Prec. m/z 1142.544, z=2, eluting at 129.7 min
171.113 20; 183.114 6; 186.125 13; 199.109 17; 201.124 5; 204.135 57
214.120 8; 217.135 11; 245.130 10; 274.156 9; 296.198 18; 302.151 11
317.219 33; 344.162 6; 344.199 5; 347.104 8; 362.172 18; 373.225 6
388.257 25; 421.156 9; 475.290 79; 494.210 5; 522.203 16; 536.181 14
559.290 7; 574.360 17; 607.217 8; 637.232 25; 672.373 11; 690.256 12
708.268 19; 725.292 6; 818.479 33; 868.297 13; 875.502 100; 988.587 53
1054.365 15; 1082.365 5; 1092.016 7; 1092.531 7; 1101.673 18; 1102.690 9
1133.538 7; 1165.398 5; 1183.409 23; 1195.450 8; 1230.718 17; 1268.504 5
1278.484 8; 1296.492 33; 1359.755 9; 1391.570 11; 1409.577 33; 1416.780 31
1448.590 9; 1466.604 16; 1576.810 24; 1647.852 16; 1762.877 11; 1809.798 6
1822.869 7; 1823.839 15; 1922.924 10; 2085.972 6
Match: TPYC[Carbamidomethyl]DAC[Carbamidomethyl]GEEILGPFVSAIGK
How sure: high, 99%
Calculated mass: 2283.0552 Da
Matched intensity: 88%
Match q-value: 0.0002
Source protein: LIM domain-binding protein 3 (ldb3, I2G9D3)
Taxon: Nematostella vectensis
Order taken from the database: P14-F15, G20-K21
Peak labels: {"204.135": "y2", "317.219": "y3", "388.257": "y4", "475.290": "y5", "574.360": "y6", "818.479": "y8", "875.502": "y9", "988.587": "y10", "1101.673": "y11", "1230.718": "y12", "1359.755": "y13", "1416.780": "y14", "1576.810": "y15", "1647.852": "y16", "1762.877": "y17", "1922.924": "y18", "2085.972": "y19", "1092.016": "y20^2", "199.109": "b2", "362.172": "b3", "522.203": "b4", "637.232": "b5", "708.268": "b6", "868.297": "b7", "1054.365": "b9", "1183.409": "b10", "1296.492": "b11", "1409.577": "b12", "1466.604": "b13", "1809.798": "b16", "186.125": "y2-18", "344.162": "b3-18", "690.256": "b6-18", "1165.398": "b10-18", "1278.484": "b11-18", "1391.570": "b12-18", "1448.590": "b13-18", "171.113": "a2", "494.210": "a4", "1268.504": "a11", "1133.538": "parent-18^2", "217.135": "int PF-28", "245.130": "int PF", "302.151": "int GPF", "344.199": "int PFV", "347.104": "int C[Carbamidomethyl]DA", "421.156": "int PYC[Carbamidomethyl]", "536.181": "int PYC[Carbamidomethyl]D", "607.217": "int PYC[Carbamidomethyl]DA"}

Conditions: The sample was taken from Nematostella vectensis. Conditions of this sample: material: whole polyps (3 females pooled); strain: North Carolina population; treatment: control (20 °C, normal conditions). Enzyme used for proteolysis: trypsin. The instrument was Q Exactive, and the fragmentation method was HCD.